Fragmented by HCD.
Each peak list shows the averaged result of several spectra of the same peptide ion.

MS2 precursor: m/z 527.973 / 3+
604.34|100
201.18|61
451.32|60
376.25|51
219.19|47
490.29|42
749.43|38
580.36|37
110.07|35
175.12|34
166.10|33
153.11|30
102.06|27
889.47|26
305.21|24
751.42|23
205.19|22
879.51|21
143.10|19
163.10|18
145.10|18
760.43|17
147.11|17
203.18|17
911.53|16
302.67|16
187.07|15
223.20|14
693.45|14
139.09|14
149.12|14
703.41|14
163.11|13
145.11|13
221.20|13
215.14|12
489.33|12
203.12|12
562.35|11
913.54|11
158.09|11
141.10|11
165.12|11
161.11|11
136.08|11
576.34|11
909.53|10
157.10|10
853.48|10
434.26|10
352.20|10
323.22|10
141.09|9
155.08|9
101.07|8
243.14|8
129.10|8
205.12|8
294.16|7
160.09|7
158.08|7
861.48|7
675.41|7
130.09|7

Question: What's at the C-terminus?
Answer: The residue is lysine (K).

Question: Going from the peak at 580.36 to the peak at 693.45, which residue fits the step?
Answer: A difference of 113.09 is observed; it matches leucine or isoleucine (L/I), residue mass 113.08.

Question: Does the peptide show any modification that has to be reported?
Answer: Yes, this peptide has an iTRAQ 8-plex tag on the N-terminus and an iTRAQ 8-plex tag on K9.

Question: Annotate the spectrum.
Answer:
451.32 → y1
580.36 → y2
693.45 → y3
879.51 → y5
376.25 → b1
490.29 → b2
604.34 → b3
703.41 → b4
760.43 → b5
889.47 → b6
562.35 → y2-H2O
576.34 → a3
675.41 → a4
861.48 → a6
102.06 → Imm-E
305.21 → intact tag

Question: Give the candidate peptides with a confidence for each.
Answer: [iTRAQ8plex]-ANNVGELEK[iTRAQ8plex] (99%)